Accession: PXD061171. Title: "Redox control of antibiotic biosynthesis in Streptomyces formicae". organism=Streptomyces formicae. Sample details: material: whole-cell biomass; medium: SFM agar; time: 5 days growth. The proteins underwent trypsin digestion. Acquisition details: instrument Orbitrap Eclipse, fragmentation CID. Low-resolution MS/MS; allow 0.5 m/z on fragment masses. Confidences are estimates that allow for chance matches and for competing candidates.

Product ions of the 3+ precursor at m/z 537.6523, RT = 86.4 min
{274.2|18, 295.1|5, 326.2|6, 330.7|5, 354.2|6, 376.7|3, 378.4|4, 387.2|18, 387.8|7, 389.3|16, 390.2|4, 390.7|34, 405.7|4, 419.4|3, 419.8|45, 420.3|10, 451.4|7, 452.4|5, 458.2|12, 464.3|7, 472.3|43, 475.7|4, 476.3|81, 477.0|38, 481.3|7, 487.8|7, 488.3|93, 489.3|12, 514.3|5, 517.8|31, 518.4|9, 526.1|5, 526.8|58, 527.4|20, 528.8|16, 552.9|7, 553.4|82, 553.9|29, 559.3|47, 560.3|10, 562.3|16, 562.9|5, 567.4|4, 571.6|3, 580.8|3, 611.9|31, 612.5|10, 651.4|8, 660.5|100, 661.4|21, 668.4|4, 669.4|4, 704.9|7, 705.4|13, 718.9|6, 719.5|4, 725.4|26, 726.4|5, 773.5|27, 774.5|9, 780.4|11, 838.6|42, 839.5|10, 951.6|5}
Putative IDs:
1. (tmtpro)-YVTGIITAVDVR	0.99
Molecular formula: C67[13C]7H124N16[15N]2O21; Calculated mass: 1609.9364 Da; Precursor mass error: -0.8 ppm; Backbone bonds with an ion: 10 of 11; Source protein: Rifampin monooxygenase (KY5_0184, A0A291Q0U3); Taxon: Streptomyces formicae; Neutral mass: 1609.935 Da
Peak annotations: {"y2": 274.2, "y6²⁺": 330.7, "y7²⁺": 387.2, "y3": 389.3, "y3 isotope": 390.2, "y9²⁺": 472.3, "b6²⁺": 476.3, "y4": 488.3, "y4 isotope": 489.3, "b7-H2O²⁺": 517.8, "b7²⁺": 526.8, "b8-H2O²⁺": 553.4, "y5": 559.3, "y5 isotope": 560.3, "b8²⁺": 562.3, "b2": 567.4, "b9²⁺": 611.9, "y6": 660.5, "y6 isotope": 661.4, "b3": 668.4, "b11²⁺": 718.9, "b4": 725.4, "b4 isotope": 726.4, "y7": 773.5, "y7 isotope": 774.5, "b5": 838.6, "b5 isotope": 839.5, "b6": 951.6}